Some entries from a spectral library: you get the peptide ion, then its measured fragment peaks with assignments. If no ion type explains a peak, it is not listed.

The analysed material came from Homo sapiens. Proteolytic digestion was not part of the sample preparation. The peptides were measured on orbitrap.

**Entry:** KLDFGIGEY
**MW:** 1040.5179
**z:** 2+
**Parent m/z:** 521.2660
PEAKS
(84.045 80) (imm(E-18))
(84.081 189) (imm(K-17))
(86.097 984) (imm(L/I))
(102.055 138) (imm(E))
(120.081 193) (imm(F))
(136.076 880) (imm(Y))
(159.076 61) (internal-GE-28)
(182.081 999) (y_1)
(187.071 169) (internal-GE)
(293.112 133) (y_2-18)
(561.298 74) (b_5)
(674.388 108) (b_6)
(731.409 83) (b_7)
(860.451 135) (b_8)
Posterior probability: 0.99

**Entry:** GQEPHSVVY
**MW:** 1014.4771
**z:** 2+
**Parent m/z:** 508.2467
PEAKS
(72.080 594) (imm(V))
(84.045 74) (imm(E-18))
(110.072 90) (imm(H))
(136.076 609) (imm(Y))
(169.061 260) (b_2-17)
(182.081 999) (y_1)
(186.087 370) (b_2)
(207.124 62) (internal-PH-28)
(235.119 231) (internal-PH)
(281.150 150) (y_2)
(322.152 59) (internal-PHS)
(421.217 103) (internal-PHSV)
(423.235 57) (internal-HSVV)
(520.285 99) (internal-PHSVV)
(604.309 53) (y_5)
(636.271 86) (b_6)
(701.350 55) (y_6)
(707.341 228) (a_7)
(717.330 209) (b_7-18)
(718.320 131) (b_7-17)
(735.339 378) (b_7)
(816.387 55) (b_8-18)
(834.404 196) (b_8)
Posterior probability: 0.99

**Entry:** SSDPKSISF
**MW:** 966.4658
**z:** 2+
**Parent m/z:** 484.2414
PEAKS
(70.066 429) (imm(P))
(84.081 329) (imm(K-17))
(86.097 931) (imm(L/I))
(120.081 999) (imm(F))
(147.076 426) (a_2)
(157.061 225) (b_2-18)
(166.086 984) (y_1)
(175.071 377) (b_2)
(253.118 424) (y_2)
(272.087 230) (b_3-18)
(513.301 197) (internal-PKSIS)
(602.278 154) (b_6)
(678.380 561) (y_6)
Posterior probability: 0.99